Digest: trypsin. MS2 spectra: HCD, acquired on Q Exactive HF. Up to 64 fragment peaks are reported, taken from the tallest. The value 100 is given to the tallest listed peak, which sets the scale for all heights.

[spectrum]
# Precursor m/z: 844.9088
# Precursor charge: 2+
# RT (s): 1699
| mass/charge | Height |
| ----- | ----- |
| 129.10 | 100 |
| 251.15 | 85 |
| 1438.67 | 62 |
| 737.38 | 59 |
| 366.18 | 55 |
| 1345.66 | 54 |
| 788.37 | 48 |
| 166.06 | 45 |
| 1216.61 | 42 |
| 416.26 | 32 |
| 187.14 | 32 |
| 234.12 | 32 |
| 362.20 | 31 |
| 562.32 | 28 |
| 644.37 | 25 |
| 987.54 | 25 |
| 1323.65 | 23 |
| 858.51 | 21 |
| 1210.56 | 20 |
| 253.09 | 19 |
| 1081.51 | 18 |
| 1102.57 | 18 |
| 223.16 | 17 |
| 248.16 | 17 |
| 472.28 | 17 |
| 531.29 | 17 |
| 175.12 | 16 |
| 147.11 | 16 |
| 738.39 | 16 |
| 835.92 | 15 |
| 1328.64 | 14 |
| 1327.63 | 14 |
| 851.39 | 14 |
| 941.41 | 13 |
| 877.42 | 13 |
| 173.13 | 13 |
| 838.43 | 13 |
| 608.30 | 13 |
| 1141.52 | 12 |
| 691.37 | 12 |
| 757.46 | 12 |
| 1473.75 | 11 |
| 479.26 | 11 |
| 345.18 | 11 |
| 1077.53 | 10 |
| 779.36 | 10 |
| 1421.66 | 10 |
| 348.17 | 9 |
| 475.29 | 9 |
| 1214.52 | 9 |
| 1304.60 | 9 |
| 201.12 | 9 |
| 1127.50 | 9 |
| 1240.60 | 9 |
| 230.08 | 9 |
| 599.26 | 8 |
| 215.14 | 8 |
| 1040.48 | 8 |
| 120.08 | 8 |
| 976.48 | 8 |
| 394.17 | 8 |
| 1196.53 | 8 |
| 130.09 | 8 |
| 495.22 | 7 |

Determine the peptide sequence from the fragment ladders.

Since the precursor at m/z 844.9088 has charge 2+, its neutral mass is 1687.803 Da.

We read the y series from the C-terminus, starting from water plus a proton (19.018):
y1 147.11: +128.09 = K
y2 248.16: +101.05 = T
y3 362.20: +114.04 = N
y4 475.29: +113.09 = L/I
y5 562.32: +87.03 = S
y6 691.37: +129.05 = E
y7 838.43: +147.06 = F
y9 1081.51: +243.08 = a gap consistent with D + Q, or E + N
y10 1210.56: +129.05 = E
y11 1323.65: +113.09 = L/I
y12 1438.67: +115.02 = D
The gap from the last y ion to the whole peptide (MH+) is 250.14, which corresponds to a gap consistent with H + L/I

b series (read from the N-terminus; start 1.007, a proton):
b2 251.15: +250.14 = a gap consistent with H + L/I
b3 366.18: +115.03 = D
b4 479.26: +113.08 = L/I
b5 608.30: +129.04 = E
b7 851.39: +243.09 = a gap consistent with D + Q, or E + N, or G + W
b9 1127.50: +276.11 = a gap consistent with E + F
b10 1214.52: +87.02 = S

These steps get as far as <250.14>DLE<243.09>FESLNTK, leaving the gaps open. L stands for leucine or isoleucine, which have the same mass.

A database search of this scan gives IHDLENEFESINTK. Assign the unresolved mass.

IH accounts for the 250.14 gap (calc. 250.143).
NE accounts for the 243.09 gap (calc. 243.086).
Peptide mass: 1687.805 Da (calculated).

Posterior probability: 0.99
Explained peaks: y1-H2O (129.10); b2 (251.15); y12 (1438.67); b3 (366.18); y13++ (788.37); y3 (362.20); y5 (562.32); y11 (1323.65); y10 (1210.56); internal HD (253.09); y9 (1081.51); a2 (223.16); y2 (248.16); y1 (147.11); b7 (851.39); internal SI-CO (173.13); y7 (838.43); b5 (608.30); y6 (691.37); b4 (479.26); y3-NH3 (345.18); y13-H2O++ (779.36); b3-H2O (348.17); y4 (475.29); b10 (1214.52); internal SI (201.12); b9 (1127.50); b10-NH3++ (599.26); F immonium (120.08); b10-H2O (1196.53); y1-NH3 (130.09); internal HDLE (495.22)
Probably co-isolated: TLKENDETILDLQR, charge 2, m/z 844.45; its peaks: y1 (175.12); b2 (215.14); y3 (416.26); b4 (472.28); y4 (531.29); y5 (644.37); y6 (757.46); y7 (858.51); y8 (987.54); y9 (1102.57); y10 (1216.61); y11 (1345.66); y12 (1473.75)